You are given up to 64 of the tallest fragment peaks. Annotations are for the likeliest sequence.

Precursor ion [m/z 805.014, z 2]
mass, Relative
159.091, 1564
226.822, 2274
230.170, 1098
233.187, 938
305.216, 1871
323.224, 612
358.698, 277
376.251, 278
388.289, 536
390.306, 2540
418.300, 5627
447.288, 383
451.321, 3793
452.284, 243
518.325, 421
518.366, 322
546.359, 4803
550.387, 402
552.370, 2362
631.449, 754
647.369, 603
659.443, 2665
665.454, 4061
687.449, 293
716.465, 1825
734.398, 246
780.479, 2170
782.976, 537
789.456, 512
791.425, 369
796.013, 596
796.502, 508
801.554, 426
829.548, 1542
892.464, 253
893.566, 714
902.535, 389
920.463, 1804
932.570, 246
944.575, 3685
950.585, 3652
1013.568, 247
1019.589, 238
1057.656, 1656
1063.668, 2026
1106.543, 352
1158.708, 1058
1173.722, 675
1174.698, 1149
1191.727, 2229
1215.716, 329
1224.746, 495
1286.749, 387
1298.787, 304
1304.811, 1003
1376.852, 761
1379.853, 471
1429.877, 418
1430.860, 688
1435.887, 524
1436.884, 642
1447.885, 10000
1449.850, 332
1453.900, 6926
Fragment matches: 451.321 (y1 +K[TMTpro]), 552.370 (y2 +T), 665.454 (y3 +L), 780.479 (y4 +D), 893.566 (y5 +L), 447.288 (y5++), 950.585 (y6 +G), 1063.668 (y7 +L), 1191.727 (y8 +Q), 418.300 (b1 +[TMTpro]-I), 546.359 (b2 +Q), 659.443 (b3 +L), 716.465 (b4 +G), 829.548 (b5 +L), 944.575 (b6 +D), 1057.656 (b7 +L), 1158.708 (b8 +T), 932.570 (y6-H2O), 1173.722 (y8-H2O), 1174.698 (y8-NH3), 390.306 (a1), 518.366 (a2), 631.449 (a3), 801.554 (a5), 796.013 (p-H2O++), 796.502 (p-NH3++), 305.216 (intact tag)
Sequence: [TMTpro]-IQLGLDLTK[TMTpro] [0.65]; alternatively [TMTpro]-IQLGIDLTK[TMTpro] [0.35]
Measured neutral mass: 1608.013 Da

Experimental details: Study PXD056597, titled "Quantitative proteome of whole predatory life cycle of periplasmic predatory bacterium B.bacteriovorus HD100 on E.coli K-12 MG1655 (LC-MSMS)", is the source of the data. Taxon: Bdellovibrio bacteriovorus HD100. Sample details: strain: HD100 and K-12 MG1655; material: cell pellet; genotype: wild type; medium: Ca/HEPES buffer. Enzyme: trypsin. Instrument for these spectra: Orbitrap Fusion Lumos.